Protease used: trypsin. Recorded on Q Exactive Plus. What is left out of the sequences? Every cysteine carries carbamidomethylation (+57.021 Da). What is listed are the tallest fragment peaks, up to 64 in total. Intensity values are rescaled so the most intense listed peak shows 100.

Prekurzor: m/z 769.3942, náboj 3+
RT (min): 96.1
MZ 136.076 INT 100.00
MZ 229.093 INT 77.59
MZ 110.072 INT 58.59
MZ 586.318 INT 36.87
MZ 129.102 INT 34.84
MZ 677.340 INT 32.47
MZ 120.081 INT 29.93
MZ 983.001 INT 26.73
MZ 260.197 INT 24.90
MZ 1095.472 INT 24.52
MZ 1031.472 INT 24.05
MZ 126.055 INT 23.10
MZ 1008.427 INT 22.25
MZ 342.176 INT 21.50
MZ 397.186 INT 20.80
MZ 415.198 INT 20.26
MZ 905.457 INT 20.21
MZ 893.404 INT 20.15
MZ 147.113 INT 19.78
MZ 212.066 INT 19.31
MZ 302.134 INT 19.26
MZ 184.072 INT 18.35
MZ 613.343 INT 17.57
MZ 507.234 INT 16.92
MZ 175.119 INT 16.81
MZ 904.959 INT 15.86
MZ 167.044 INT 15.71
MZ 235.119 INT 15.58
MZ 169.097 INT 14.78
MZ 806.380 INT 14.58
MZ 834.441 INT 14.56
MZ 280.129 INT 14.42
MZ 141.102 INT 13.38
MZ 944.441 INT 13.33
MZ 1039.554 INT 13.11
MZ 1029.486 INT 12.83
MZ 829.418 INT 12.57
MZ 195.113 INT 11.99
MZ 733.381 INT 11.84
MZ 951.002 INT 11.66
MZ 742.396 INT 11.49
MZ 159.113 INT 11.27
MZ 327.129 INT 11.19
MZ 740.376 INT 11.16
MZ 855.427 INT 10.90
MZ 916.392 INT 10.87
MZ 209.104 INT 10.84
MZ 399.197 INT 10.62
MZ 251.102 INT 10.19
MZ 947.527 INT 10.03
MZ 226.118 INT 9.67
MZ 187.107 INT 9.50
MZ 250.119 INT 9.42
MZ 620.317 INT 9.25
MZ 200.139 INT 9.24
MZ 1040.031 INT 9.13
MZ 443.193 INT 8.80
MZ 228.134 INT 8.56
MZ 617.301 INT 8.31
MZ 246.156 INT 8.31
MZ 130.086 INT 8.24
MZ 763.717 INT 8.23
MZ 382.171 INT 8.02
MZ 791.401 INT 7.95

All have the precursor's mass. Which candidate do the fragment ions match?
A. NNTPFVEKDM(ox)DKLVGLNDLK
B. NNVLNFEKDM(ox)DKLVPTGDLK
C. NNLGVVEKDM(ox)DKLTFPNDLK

Final answer: C, NNLGVVEKDM(ox)DKLTFPNDLK. Matching the b and y ions to the spectrum gives 4 for A, 4 for B and 13 for C.

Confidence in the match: confident, 99%
Annotation: imm(F) 120.081; y1-H2O+ 129.102; y1-NH3+ 130.086; y1+ 147.113; b2-NH3+ 212.066; b2+ 229.093; y2+ 260.197; internal PND 327.129; b3+ 342.176; b4-NH3+ 382.171; b4+ 399.197; y5+ 586.318; y6+ 733.381; precursor-NH3+++ 763.717; y7+ 834.441; y14++ 855.427; y15++ 904.959; y15++ 13C 905.457; y8+ 947.527; y17-CH4SO++ 951.002; y17++ 983.001; y18++ 1039.554